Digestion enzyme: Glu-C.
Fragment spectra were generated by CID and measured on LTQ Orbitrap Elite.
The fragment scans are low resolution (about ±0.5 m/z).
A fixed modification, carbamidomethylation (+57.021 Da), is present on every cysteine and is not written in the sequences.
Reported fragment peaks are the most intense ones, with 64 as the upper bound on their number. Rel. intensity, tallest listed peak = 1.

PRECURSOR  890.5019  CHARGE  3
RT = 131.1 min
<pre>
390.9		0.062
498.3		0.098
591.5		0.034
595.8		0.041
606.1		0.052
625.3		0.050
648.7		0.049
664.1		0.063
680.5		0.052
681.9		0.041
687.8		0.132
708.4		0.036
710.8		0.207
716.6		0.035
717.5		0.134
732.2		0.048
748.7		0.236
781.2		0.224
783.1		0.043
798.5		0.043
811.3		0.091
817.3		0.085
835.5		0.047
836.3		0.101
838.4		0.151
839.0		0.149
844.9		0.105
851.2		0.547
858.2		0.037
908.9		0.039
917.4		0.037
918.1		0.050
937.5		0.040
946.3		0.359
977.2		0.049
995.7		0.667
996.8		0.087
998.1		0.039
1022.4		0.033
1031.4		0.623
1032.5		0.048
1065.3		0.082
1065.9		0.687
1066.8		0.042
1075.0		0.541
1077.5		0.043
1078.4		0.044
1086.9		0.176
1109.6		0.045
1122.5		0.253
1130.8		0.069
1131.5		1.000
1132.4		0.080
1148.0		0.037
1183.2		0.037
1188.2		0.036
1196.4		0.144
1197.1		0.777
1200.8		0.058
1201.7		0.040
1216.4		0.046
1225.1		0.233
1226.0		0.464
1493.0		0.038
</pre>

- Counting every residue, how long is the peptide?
  Its length is 27 residues.

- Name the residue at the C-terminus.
  Threonine, symbol T.

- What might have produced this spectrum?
  IGVLDPLKVVRTGLVDASGVASLMGTT
Estimated confidence: 99%

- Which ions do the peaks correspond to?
  498.3 = b5; 687.8 = b21+++; 708.4 = b7; 781.2 = b15++; 817.3 = b25+++; 836.3 = y9; 838.4 = b16++; 851.2 = b26+++; 946.3 = b19++; 995.7 = b20++; 1031.4 = b21++; 1065.9 = b22-H2O++ or b22-NH3++; 1075.0 = b22++; 1086.9 = y22++; 1109.6 = y12; 1122.5 = b23-H2O++ or b23-NH3++; 1131.5 = b23++; 1197.1 = b24++; 1200.8 = y24++; 1225.1 = b25++

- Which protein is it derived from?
  Heat shock protein 60, mitochondrial (hsp60, Q09864), residues 526 to 552.

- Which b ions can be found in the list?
  b5, b7, b15, b16, b19, b20, b21, b22, b23, b24, b25 and b26.